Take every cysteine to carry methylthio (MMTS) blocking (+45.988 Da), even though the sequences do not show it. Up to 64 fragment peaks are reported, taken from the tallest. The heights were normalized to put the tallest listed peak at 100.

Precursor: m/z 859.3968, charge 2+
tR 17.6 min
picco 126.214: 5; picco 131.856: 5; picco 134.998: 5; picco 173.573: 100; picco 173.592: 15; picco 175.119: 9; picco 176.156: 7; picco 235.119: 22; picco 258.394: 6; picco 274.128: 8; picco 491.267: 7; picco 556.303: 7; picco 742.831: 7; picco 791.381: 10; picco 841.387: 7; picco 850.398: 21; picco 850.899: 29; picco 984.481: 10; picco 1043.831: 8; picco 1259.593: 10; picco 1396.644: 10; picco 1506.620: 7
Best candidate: HPSHSTSPSGPGDEVAR
Chance of being right: 90%
Mods: none
Calculated monoisotopic mass: 1716.7816 Da
Intensity explained: 35%
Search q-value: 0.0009
Protein match: Arfaptin-2 (Arfip2, Q8K221)
Protein positions: 70-86
Protein's organism: Mus musculus
Observed mass: 1716.779 Da
Residues the ladder does not order: H1-P2, S5-S7, P8-A16
Fragment matches:
y1	175.119
y10	984.481
y13	1259.593
y14	1396.644
b2	235.119
precursor-H2O(2+)	850.398
precursor-H2O(2+) iso1	850.899

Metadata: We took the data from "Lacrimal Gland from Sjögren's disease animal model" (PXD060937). The sample was taken from Mus musculus. The sample: material: lacrimal gland; strain: BALB/c; health: healthy control; time: 38 weeks of age; extract: urea lysate, S-Trap tryptic digest. Digestion was done with trypsin. The instrument in this experiment was Orbitrap Fusion ETD; ions were fragmented by HCD.